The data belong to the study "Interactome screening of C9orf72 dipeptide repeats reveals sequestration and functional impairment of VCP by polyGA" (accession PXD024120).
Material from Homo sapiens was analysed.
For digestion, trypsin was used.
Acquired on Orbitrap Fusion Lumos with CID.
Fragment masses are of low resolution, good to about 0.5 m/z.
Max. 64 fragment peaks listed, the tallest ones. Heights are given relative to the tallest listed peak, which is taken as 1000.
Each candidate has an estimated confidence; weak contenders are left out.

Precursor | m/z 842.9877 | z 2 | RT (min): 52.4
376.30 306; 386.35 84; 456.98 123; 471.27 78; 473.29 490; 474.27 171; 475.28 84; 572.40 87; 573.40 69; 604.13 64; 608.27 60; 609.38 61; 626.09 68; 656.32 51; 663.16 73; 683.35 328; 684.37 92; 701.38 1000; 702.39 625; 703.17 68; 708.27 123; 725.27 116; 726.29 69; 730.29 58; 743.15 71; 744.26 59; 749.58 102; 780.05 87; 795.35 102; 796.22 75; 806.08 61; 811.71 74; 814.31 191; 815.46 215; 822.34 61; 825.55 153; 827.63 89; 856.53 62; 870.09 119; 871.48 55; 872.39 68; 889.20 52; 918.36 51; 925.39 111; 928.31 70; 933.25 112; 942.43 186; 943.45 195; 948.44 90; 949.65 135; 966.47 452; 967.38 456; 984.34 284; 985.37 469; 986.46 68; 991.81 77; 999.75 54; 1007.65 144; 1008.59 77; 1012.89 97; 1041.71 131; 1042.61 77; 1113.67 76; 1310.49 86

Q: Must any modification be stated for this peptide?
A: Yes, the peptide has a TMT 6/10/11-plex tag on K14.

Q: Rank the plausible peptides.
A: STPVTSAVQIPEVK(tmt)
Conf.: high

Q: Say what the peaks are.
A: {"376.30": "y1", "604.13": "y3", "626.09": "b7-H2O", "683.35": "y4-H2O", "701.38": "y4", "725.27": "b8-H2O", "726.29": "b8-H2O isotope", "743.15": "b8", "814.31": "y5", "871.48": "b9", "925.39": "y6-NH3", "942.43": "y6", "966.47": "b10-H2O", "967.38": "b10-NH3", "984.34": "b10", "1041.71": "y7", "1042.61": "y7 isotope"}

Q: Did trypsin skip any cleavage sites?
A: No, none.

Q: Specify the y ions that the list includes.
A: y1, y3, y4, y5, y6 and y7.

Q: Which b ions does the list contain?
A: b8, b9 and b10.

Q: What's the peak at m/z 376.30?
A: m/z 376.30: y1, the last residue (K), charge 1+.